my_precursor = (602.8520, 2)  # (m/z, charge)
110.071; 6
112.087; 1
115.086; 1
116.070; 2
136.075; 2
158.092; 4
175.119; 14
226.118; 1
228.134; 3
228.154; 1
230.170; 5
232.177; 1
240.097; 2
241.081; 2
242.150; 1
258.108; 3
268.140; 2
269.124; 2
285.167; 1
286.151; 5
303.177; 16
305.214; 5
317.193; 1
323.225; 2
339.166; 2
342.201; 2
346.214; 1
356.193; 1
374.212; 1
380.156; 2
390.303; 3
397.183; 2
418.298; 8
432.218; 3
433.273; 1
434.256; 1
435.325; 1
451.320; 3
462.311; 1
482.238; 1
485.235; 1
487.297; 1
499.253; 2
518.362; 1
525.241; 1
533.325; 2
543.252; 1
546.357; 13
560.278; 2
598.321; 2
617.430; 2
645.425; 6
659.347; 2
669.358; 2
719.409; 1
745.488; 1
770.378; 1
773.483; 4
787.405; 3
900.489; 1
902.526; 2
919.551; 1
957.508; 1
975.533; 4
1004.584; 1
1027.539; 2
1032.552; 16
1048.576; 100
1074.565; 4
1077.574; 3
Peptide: (+304.21)-LQVQEQR
Confidence in the match: secure, 99%
Other contenders: nothing close
Elemental formula: C45[13C]7H90N14[15N]2O16
Calculated mass: 1203.6896 Da
Precursor mass error: -0.1 ppm
Share of listed intensity explained: 34%
Bond coverage: 6 of 6
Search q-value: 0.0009
Residues the ladder does not order: none
Annotated peaks:
  112.087 imm R-NH3
  158.092 y1-NH3+
  175.119 y1+
  285.167 y2-H2O+
  286.151 y2-NH3+
  303.177 y2+
  305.214 cleaved tag
  356.193 internal QVQ
  390.303 a1+
  418.298 b1+
  432.218 y3+
  485.235 internal QVQE
  518.362 a2+
  543.252 y4-NH3+
  546.357 b2+
  560.278 y4+
  617.430 a3+
  645.425 b3+
  659.347 y5+
  745.488 a4+
  770.378 y6-NH3+
  773.483 b4+
  787.405 y6+
  902.526 b5+

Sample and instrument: Taxon: Mus musculus. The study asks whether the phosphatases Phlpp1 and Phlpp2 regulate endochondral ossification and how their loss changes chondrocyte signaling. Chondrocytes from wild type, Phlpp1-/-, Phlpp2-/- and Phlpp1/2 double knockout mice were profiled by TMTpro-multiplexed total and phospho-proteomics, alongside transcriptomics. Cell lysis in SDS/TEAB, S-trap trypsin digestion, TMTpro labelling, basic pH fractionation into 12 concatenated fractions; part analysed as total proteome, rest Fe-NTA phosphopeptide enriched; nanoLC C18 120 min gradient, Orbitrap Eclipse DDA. Experimental condition: material: chondrocytes; extract: total protein (unenriched); fraction: 01. Enzyme: trypsin.